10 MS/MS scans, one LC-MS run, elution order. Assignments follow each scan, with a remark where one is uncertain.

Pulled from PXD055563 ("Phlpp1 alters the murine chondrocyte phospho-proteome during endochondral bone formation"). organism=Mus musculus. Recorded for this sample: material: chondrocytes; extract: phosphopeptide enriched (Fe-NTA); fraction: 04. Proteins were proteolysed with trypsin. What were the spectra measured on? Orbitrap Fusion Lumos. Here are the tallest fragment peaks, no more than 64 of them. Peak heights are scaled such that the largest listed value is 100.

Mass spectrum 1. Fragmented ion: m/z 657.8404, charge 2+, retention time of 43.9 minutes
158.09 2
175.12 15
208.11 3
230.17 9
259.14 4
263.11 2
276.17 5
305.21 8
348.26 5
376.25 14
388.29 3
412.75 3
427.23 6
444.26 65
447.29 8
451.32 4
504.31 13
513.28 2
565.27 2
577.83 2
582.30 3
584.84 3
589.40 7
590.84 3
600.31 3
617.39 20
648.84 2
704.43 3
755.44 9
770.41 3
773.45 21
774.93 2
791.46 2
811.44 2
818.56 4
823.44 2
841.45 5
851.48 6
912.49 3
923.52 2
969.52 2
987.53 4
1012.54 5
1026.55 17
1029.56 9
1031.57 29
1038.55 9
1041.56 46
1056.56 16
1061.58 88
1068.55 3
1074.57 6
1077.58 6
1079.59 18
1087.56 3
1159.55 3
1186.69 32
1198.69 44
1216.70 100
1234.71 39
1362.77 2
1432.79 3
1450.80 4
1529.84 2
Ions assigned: {"y1 +R": 175.12, "y2 +T": 276.17, "y4 +PA": 444.26, "b1 +[TMTpro]-A": 376.25, "b2 +A": 447.29, "b3 +G": 504.31, "b4 +I": 617.39, "b5 +S": 704.43, "y1-NH3": 158.09, "y2-NH3": 259.14, "y4-NH3": 427.23, "y5-H3PO4": 513.28, "y6-H3PO4": 600.31, "y8-H3PO4": 770.41, "y9-H3PO4": 841.45, "b6-H3PO4": 773.45, "a1": 348.26, "a4": 589.40, "p-H2O++": 648.84, "tag ion": 305.21}
Candidate sequences:
1. [TMTpro]-AAGISS[Phospho]PATR, high
Modified residues: a TMTpro tag on the N-terminus and phosphorylation on S6

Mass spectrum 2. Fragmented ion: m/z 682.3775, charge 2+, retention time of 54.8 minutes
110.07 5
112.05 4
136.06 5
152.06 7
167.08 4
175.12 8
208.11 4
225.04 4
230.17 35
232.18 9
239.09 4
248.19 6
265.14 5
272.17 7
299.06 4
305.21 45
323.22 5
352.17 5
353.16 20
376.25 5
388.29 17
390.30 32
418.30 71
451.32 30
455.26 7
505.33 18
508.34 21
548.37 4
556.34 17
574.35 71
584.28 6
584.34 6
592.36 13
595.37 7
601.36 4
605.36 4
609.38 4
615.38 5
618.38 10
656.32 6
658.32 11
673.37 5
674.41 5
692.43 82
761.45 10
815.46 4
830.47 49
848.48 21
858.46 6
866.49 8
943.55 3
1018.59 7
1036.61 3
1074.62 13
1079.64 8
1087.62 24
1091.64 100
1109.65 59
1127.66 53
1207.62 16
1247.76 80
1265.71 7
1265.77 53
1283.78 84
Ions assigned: {"y1 +K[TMTpro]": 451.32, "y2 +G": 508.34, "y3 +S": 595.37, "y4 +P": 692.43, "b1 +[TMTpro]-I": 418.30, "b2 +S": 505.33, "y4-H2O": 674.41, "y5-H3PO4": 761.45, "y6-H3PO4": 848.48, "b3-H3PO4": 574.35, "b6-H3PO4": 815.46, "a1": 390.30, "p-H2O++": 673.37, "tag ion": 305.21}
Candidate sequences:
1. [TMTpro]-ISS[Phospho]PSGK[TMTpro], high
Modified residues: a TMTpro tag on the N-terminus, phosphorylation on S3 and a TMTpro tag on K7

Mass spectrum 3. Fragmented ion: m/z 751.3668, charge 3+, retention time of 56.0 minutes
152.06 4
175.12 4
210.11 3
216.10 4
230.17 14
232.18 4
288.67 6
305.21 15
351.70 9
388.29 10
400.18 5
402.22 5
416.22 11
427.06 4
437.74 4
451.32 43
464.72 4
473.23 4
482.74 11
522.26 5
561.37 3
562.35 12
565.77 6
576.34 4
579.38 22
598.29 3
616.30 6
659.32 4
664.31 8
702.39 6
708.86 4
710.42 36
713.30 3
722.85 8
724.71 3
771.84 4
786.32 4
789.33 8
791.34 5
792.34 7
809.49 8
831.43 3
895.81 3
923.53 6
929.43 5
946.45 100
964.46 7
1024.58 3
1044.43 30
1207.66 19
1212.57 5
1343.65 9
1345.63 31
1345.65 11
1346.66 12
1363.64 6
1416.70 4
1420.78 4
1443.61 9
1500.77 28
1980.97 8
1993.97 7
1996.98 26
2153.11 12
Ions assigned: {"y1 +K[TMTpro]": 451.32, "y2 +Q": 579.38, "y3 +M": 710.42, "y4 +V": 809.49, "y5 +N": 923.53, "y6 +T": 1024.58, "b2 +[TMTpro]-RD": 576.34, "b2++": 288.67, "b6": 1044.43, "b10": 1443.61, "b11++ +V": 771.84, "y2-H2O": 561.37, "y2-NH3": 562.35, "b4-H3PO4": 702.39, "b4-H3PO4++": 351.70, "b5-H3PO4": 831.43, "b5-H3PO4++": 416.22, "b6-H3PO4": 946.45, "b7-H3PO4++": 522.26, "b8-H3PO4++": 565.77, "b9-H3PO4++": 616.30, "b10-H3PO4": 1345.63, "b10-H2O++": 713.30, "b11-H3PO4++": 722.85, "int TN": 216.10, "int PSTN": 400.18, "tag ion": 305.21}
Candidate sequences:
1. [TMTpro]-RDGS[Phospho]EDPSTNVMQK[TMTpro], high
Modified residues: a TMTpro tag on the N-terminus, phosphorylation on S4 and a TMTpro tag on K14

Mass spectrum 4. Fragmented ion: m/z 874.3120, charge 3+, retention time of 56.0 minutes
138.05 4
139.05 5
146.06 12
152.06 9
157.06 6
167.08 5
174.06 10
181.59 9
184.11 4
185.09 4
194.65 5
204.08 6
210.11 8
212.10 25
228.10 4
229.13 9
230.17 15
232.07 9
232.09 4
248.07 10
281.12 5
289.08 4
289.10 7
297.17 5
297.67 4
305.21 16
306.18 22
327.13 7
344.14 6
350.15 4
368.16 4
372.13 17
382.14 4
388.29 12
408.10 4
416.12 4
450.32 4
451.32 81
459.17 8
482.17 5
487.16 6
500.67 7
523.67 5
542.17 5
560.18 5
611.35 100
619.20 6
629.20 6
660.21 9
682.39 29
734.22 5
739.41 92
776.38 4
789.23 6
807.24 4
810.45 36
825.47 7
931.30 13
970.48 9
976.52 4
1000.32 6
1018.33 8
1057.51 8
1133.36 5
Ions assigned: {"y1 +K[TMTpro]": 451.32, "y2 +C[Carbamidomethyl]": 611.35, "y2++": 306.18, "y3 +A": 682.39, "y4 +G": 739.41, "y5 +A": 810.45, "y6 +C[Carbamidomethyl]": 970.48, "y7 +S": 1057.51, "b1 +[Acetyl]-M": 174.06, "b2 +D": 289.08, "b5 +PNC[Carbamidomethyl]": 660.21, "y2-NH3++": 297.67, "b4-H2O": 482.17, "a1": 146.06, "int PN-CO": 184.11, "int C[Carbamidomethyl]A-CO": 204.08, "int PN": 212.10, "int C[Carbamidomethyl]A": 232.07, "int C[Carbamidomethyl]S": 248.07, "int C[Carbamidomethyl]AG": 289.10, "int DPN": 327.13, "int PNC[Carbamidomethyl]": 372.13, "int C[Carbamidomethyl]SC[Carbamidomethyl]": 408.10, "int PNC[Carbamidomethyl]S": 459.17, "int DPNC[Carbamidomethyl]": 487.16, "int PNC[Carbamidomethyl]SC[Carbamidomethyl]": 619.20, "tag ion": 305.21}
Candidate sequences:
1. [Acetyl]-MDPNC[Carbamidomethyl]SC[Carbamidomethyl]ASDGS[Phospho]C[Carbamidomethyl]SC[Carbamidomethyl]AGAC[Carbamidomethyl]K[TMTpro], low
2. [Acetyl]-MDPNC[Carbamidomethyl]SC[Carbamidomethyl]AS[Phospho]DGSC[Carbamidomethyl]SC[Carbamidomethyl]AGAC[Carbamidomethyl]K[TMTpro], very low
3. [Acetyl]-MDPNC[Carbamidomethyl]S[Phospho]C[Carbamidomethyl]ASDGSC[Carbamidomethyl]SC[Carbamidomethyl]AGAC[Carbamidomethyl]K[TMTpro], very low
The fragments leave the site open.

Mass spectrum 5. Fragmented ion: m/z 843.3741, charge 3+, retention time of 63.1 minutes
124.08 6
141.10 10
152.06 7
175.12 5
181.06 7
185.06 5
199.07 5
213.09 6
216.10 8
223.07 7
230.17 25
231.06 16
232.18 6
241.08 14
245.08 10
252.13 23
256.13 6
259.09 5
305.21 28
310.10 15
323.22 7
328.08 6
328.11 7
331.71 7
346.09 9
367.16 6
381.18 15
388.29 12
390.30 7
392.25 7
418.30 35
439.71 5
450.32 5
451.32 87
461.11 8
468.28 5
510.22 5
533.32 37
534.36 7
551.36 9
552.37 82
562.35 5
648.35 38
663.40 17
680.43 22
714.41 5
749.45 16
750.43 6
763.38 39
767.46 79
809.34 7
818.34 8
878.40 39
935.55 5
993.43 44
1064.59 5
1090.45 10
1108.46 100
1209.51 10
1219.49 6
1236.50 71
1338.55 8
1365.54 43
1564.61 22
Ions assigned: {"y1 +K[TMTpro]": 451.32, "y2 +T": 552.37, "y3 +Q": 680.43, "y4 +S": 767.46, "b1 +[TMTpro]-L": 418.30, "b2 +D": 533.32, "b3 +D": 648.35, "b4 +D": 763.38, "b5 +D": 878.40, "b6 +D": 993.43, "b7 +D": 1108.46, "y2-H2O": 534.36, "y3-NH3": 663.40, "y3-H2O++": 331.71, "y4-H2O": 749.45, "y4-NH3": 750.43, "y6-H3PO4": 935.55, "y6-H3PO4++": 468.28, "y7-H3PO4": 1064.59, "b7-H2O": 1090.45, "b8-H2O": 1219.49, "b11-H3PO4": 1564.61, "a1": 390.30, "int SQ": 216.10, "int DD": 231.06, "int EE-H2O": 241.08, "int DE": 245.08, "int EE": 259.09, "int DDD": 346.09, "int DDDD": 461.11, "tag ion": 305.21}
Candidate sequences:
1. [TMTpro]-LDDDDDDEEES[Phospho]VSQTK[TMTpro], high
Modified residues: a TMTpro tag on the N-terminus, phosphorylation on S11 and a TMTpro tag on K16

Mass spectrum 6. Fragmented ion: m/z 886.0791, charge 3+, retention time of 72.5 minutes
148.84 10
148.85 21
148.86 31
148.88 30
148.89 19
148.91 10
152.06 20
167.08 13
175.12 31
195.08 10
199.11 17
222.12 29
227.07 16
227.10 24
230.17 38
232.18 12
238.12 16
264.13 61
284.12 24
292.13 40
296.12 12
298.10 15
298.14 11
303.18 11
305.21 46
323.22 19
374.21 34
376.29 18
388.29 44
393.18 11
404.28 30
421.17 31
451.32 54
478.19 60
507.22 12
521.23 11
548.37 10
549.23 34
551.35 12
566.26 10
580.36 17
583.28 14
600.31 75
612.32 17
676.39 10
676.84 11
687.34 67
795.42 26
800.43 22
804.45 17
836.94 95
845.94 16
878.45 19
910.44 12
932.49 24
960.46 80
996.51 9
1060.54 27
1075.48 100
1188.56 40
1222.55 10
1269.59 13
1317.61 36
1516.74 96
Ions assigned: {"y1 +R": 175.12, "y2 +Q": 303.18, "y3 +A": 374.21, "y5 +PE": 600.31, "y6 +S": 687.34, "y7 +L": 800.43, "y8 +C[Carbamidomethyl]": 960.46, "y9 +D": 1075.48, "y10 +I": 1188.56, "y11 +E": 1317.61, "y13++ +NK[TMTpro]": 932.49, "y14++ +Q": 996.51, "y16++ +GA": 1060.54, "y5-NH3": 583.28, "int PEG": 284.12, "int PEA": 298.14, "int NK[TMTpro]E": 676.39, "int QNK[TMTpro]E": 804.45, "tag ion": 305.21}
Candidate sequences:
1. [Acetyl]-TS[Phospho]PEGAQNK[TMTpro]EIDC[Carbamidomethyl]LSPEAQR, fairly high
2. [Acetyl]-T[Phospho]SPEGAQNK[TMTpro]EIDC[Carbamidomethyl]LSPEAQR, very low
The fragments leave the site open.
Modified residues: acetylation on the N-terminus, phosphorylation on S2, a TMTpro tag on K9 and carbamidomethylation on C13

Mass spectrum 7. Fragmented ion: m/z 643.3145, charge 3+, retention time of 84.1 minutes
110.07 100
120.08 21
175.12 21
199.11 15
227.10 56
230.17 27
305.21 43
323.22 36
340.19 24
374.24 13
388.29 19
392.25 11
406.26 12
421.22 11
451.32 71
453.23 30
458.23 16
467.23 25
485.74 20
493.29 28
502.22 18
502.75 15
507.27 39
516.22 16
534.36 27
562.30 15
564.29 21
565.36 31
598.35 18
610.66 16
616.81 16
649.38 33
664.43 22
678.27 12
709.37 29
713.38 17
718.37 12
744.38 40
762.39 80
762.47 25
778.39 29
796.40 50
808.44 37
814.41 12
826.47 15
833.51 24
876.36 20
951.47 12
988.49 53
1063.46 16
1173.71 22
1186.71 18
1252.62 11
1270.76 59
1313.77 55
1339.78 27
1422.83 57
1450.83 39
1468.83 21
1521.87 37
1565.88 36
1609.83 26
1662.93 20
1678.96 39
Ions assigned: {"y1 +K[TMTpro]": 451.32, "y2 +M[Oxidation]": 598.35, "y3 +D": 713.38, "y4 +L": 826.47, "b6++": 516.22, "y2-CH4SO": 534.36, "y3-CH4SO": 649.38, "y4-CH4SO": 762.47, "y5-CH4SO": 833.51, "b3-H3PO4": 562.30, "b4-H3PO4": 709.37, "b5-H3PO4": 796.40, "b5-H2O": 876.36, "b6-H3PO4++": 467.23, "b7-H3PO4++": 502.75, "b9-H3PO4++": 616.81, "p-H3PO4+++": 610.66, "H immonium": 110.07, "F immonium": 120.08, "tag ion": 305.21}
Candidate sequences:
1. [TMTpro]-S[Phospho]GMFSHALDM[Oxidation]K[TMTpro], high
Modified residues: a TMTpro tag on the N-terminus, phosphorylation on S1, oxidation on M10 and a TMTpro tag on K11

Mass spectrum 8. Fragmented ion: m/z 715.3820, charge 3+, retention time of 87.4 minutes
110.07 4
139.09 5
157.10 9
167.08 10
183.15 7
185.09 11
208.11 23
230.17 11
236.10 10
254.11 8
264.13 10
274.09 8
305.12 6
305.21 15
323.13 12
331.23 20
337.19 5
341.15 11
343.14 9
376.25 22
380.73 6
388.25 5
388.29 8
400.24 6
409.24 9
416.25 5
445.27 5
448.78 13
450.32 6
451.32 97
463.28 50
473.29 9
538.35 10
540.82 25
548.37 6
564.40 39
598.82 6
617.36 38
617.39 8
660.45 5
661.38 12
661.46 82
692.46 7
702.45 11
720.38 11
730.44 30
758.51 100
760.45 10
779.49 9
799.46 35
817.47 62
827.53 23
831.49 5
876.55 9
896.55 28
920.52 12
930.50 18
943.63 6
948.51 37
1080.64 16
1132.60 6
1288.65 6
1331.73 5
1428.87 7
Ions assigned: {"y1 +K[TMTpro]": 451.32, "y2 +I": 564.40, "y3 +P": 661.46, "y3++": 331.23, "y4 +P": 758.51, "y8++": 598.82, "b1 +[TMTpro]-A": 376.25, "b2 +S": 463.28, "b4 +PG": 617.36, "b5 +L": 730.44, "b6 +S": 817.47, "b7 +M": 948.51, "b9 +PS": 1132.60, "y5-H3PO4": 827.53, "b2-H2O": 445.27, "b6-H2O": 799.46, "b7-H2O": 930.50, "b11-H3PO4": 1288.65, "a5": 702.45, "a7": 920.52, "int SP-CO": 157.10, "int SP-H2O": 167.08, "int SP": 185.09, "tag ion": 305.21}
Candidate sequences:
1. [TMTpro]-ASPGLSMPSSS[Phospho]PPIK[TMTpro], fairly high
2. [TMTpro]-ASPGLSMPSS[Phospho]SPPIK[TMTpro], very low
The fragments leave the site open.
Modified residues: a TMTpro tag on the N-terminus, phosphorylation on S11 and a TMTpro tag on K15

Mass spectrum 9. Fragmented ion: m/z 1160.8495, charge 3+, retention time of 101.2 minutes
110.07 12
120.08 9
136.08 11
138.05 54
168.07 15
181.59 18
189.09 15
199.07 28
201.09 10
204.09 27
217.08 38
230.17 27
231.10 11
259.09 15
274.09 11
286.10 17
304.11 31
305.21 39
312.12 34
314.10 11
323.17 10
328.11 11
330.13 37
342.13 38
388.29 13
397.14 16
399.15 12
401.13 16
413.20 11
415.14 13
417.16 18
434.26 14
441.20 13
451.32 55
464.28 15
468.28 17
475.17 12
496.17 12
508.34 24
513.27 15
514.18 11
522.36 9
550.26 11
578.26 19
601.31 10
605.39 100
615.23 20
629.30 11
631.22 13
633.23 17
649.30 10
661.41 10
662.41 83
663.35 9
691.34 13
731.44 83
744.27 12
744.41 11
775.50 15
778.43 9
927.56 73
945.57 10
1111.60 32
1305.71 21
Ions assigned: {"y1 +K[TMTpro]": 451.32, "y2 +G": 508.34, "y3 +P": 605.39, "y7++": 513.27, "b2 +[Acetyl]-AS": 201.09, "b3 +E": 330.13, "b4 +S": 417.16, "b6 +DT": 633.23, "y5-H3PO4": 731.44, "y7-H3PO4": 927.56, "y7-H3PO4++": 464.28, "y11-H3PO4": 1305.71, "y13-H3PO4++": 778.43, "b3-H2O": 312.12, "b4-H2O": 399.15, "b5-H2O": 514.18, "b6-H2O": 615.23, "b7-H2O": 744.27, "int SE-CO": 189.09, "int SE-H2O": 199.07, "int SE": 217.08, "int TE": 231.10, "int EE": 259.09, "int SES-H2O": 286.10, "int SES": 304.11, "int PED": 342.13, "int PEDV": 441.20, "int DTEE": 475.17, "int PEDVH": 578.26, "int PEDVHL": 691.34, "H immonium": 110.07, "F immonium": 120.08, "Y immonium": 136.08, "tag ion": 305.21}
Candidate sequences:
1. [Acetyl]-ASESDTEEFYDAPEDVHLGTGYPVGS[Phospho]PGK[TMTpro], fairly high
Modified residues: acetylation on the N-terminus, phosphorylation on S26 and a TMTpro tag on K29

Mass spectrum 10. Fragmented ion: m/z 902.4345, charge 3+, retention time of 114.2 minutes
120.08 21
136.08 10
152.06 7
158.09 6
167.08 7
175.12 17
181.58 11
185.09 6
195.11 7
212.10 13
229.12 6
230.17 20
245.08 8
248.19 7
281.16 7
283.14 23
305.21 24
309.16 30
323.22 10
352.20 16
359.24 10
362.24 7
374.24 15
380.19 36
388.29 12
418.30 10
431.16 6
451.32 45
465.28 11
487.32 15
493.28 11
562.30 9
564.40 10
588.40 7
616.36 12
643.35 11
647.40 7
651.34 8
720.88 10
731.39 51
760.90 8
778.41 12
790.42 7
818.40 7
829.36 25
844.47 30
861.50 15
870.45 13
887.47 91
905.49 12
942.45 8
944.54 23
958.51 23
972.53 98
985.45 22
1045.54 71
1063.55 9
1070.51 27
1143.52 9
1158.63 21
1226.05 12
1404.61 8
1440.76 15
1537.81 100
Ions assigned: {"y1 +R": 175.12, "y3 +LA": 359.24, "y8": 985.45, "y10 +SA": 1143.52, "y15++": 818.40, "b4": 829.36, "b5 +L": 942.45, "b6 +Q": 1070.51, "y1-NH3": 158.09, "y6-H3PO4": 643.35, "y7-H3PO4": 790.42, "y8-H3PO4": 887.47, "y9-H3PO4": 958.51, "y10-H3PO4": 1045.54, "y11-H3PO4": 1158.63, "y14-H3PO4": 1440.76, "y14-H3PO4++": 720.88, "y15-H3PO4": 1537.81, "b2-H3PO4": 487.32, "b3-H3PO4": 616.36, "b4-H3PO4": 731.39, "b5-H3PO4": 844.47, "b6-H3PO4": 972.53, "int PP": 195.11, "int PN": 212.10, "int DL": 229.12, "int ED": 245.08, "int PNA": 283.14, "int PPN": 309.16, "int PPNA": 380.19, "int PPNAL": 493.28, "F immonium": 120.08, "tag ion": 305.21}
Candidate sequences:
1. [TMTpro]-S[Phospho]IEDLQPPNALSAPFTNS[Phospho]LAR, low
2. [TMTpro]-S[Phospho]IEDLQPPNALSAPFT[Phospho]NSLAR, low
The fragments leave the site open.